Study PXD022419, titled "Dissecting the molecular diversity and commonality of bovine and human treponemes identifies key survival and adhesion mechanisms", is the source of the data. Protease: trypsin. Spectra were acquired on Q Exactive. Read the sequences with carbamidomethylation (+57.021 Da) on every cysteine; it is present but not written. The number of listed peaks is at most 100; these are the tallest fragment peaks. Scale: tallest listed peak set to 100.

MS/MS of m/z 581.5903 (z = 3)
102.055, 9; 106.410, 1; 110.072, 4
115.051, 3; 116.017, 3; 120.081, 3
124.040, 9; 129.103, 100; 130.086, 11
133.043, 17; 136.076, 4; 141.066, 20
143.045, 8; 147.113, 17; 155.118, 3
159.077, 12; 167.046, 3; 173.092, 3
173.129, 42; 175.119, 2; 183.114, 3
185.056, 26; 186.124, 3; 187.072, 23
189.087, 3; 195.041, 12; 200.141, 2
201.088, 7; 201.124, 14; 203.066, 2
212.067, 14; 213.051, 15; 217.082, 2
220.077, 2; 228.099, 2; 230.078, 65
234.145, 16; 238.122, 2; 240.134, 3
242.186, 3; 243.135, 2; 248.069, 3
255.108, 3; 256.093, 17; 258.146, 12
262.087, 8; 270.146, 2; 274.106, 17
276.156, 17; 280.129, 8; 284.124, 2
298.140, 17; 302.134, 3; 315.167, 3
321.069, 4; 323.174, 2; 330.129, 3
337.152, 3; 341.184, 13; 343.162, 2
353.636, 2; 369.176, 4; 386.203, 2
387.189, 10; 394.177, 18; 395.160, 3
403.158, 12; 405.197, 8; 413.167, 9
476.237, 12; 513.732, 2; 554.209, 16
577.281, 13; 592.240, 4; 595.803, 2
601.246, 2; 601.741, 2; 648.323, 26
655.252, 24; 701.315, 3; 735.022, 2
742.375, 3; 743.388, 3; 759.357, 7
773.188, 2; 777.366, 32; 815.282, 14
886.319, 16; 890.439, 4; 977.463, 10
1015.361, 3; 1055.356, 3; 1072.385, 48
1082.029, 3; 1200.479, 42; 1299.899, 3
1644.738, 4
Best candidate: DNISIKGEACTCCSK [confident, 99%]
Mods: only the fixed ones; Molecular formula: C67H115N21O27S3; Calculated mass: 1741.7433 Da; Error: +3.3 ppm; Share of listed intensity explained: 46%; Bond coverage: 12 of 14; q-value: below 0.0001; From protein: Glutamyl-tRNA(Gln) amidotransferase subunit A (gatA, A0A0B7GXQ5); Position in protein: 83-97; Observed mass: 1741.749 Da; Order not shown by the fragments: D1-N2, S4-I5
Peaks accounted for: y1+ +K = 147.113 | y2+ +S = 234.145 | y3+ +C = 394.177 | y4+ +C = 554.209 | y5+ +T = 655.252 | y6+ +C = 815.282 | y7+ +A = 886.319 | y8+ +E = 1015.361 | y9+ +G = 1072.385 | y10+ +K = 1200.479 | b2+ +DN = 230.078 | b3+ +I = 343.162 | y1-H2O+ = 129.103 | y1-NH3+ = 130.086 | y9-NH3+ = 1055.356 | y10-NH3++ = 592.240 | b2-H2O+ = 212.067 | b2-NH3+ = 213.051 | b4-NH3+ = 413.167 | a3+ = 315.167 | int KGEA = 386.203 | Imm-E = 102.055 | Imm-C(cam) = 133.043
Looks chimeric with: ADSLEATAEEK (2+, m/z 582.28): b2+ = 187.072 | b3+ = 274.106 | y2+ = 276.156 | b4+ = 387.189 | y3+ = 405.197 | y4+ = 476.237 | y5+ = 577.281 | y6+ = 648.323 | b8+ = 759.357 | y7+ = 777.366